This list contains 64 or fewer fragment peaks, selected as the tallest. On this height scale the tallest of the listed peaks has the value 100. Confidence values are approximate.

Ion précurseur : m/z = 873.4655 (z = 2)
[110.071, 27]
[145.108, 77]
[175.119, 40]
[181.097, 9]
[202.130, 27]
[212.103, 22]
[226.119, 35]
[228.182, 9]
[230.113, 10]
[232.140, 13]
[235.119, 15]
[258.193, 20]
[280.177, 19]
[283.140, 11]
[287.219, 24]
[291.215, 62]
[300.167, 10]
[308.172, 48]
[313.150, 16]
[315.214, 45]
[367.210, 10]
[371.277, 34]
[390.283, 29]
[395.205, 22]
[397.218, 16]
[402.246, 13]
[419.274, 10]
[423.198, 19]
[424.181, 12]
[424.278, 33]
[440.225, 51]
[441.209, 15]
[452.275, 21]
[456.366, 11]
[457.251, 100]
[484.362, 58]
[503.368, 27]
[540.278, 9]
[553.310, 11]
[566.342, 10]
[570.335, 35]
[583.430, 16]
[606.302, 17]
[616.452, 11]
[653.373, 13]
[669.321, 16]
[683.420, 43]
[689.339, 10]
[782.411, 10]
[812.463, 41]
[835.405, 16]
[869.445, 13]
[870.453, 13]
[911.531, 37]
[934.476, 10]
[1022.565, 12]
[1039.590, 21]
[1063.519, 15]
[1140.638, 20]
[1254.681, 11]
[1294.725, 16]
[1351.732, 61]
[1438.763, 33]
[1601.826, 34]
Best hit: [+144.1021]-YSPNTQVEILPQGR - 0.99
Formula: C74[13C]3H124N21[15N]O24 | Monoisotopic mass: 1744.9230 Da | Error: -3.7 ppm | Intensity explained: 58% | Cleavages seen: 12 of 13 | Taxon: Mus musculus | Residues whose order the peaks leave open: P11-Q12
Assigned peaks: y_1+ at 175.119, y_2+ at 232.140, y_4+ at 457.251, y_5+ at 570.335, y_6+ at 683.420, y_7+ at 812.463, y_8+ at 911.531, y_9+ at 1039.590, y_10+ at 1140.638, y_11+ at 1254.681, y_12+ at 1351.732, y_13+ at 1438.763, b_1+ at 308.172, b_2+ at 395.205, b_4+ at 606.302, b_6+ at 835.405, b_7+ at 934.476, b_8+ at 1063.519, y_4-NH3+ at 440.225, y_5-NH3+ at 553.310, y_9-NH3+ at 1022.565, b_5-H2O+ at 689.339, a_1+ at 280.177, a_2+ at 367.210, int PN at 212.103, int PQ at 226.119, int TQ at 230.113, int PQG at 283.140, int PNT at 313.150, int PNTQ at 441.209, int PNTQV at 540.278, int PNTQVE at 669.321, tag ion at 145.108

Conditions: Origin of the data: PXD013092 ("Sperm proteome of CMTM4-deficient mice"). Derived from Mus musculus. The digest was prepared with trypsin. MS used: Q Exactive.